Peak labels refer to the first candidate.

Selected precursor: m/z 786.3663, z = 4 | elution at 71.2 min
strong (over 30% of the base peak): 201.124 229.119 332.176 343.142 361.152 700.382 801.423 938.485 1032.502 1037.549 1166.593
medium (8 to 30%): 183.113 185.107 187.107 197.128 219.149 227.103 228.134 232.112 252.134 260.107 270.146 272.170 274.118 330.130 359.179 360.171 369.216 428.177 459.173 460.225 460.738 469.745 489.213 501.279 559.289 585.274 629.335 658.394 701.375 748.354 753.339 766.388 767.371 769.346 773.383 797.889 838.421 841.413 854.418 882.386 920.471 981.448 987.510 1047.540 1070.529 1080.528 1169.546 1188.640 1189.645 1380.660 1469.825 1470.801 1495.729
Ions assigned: 658.39 = y5, 1032.50 = y9, 360.17 = b2, 489.21 = b3, 701.38 = b5, 1169.55 = b9, 585.27 = b9^2+, 767.37 = b13-18^2+, 332.18 = a2
Putative peptide: (+26.02)-FWEVISDEHGIDPTGTYHGDSDLQLER (prob. 30%)

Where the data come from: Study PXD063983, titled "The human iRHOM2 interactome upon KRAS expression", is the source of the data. Taxonomy: Homo sapiens. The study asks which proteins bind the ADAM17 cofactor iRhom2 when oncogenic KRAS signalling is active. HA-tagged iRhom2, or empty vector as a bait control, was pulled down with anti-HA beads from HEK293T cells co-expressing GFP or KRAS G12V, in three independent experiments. The proteins underwent trypsin digestion. MS2 spectra: HCD, acquired on Q Exactive.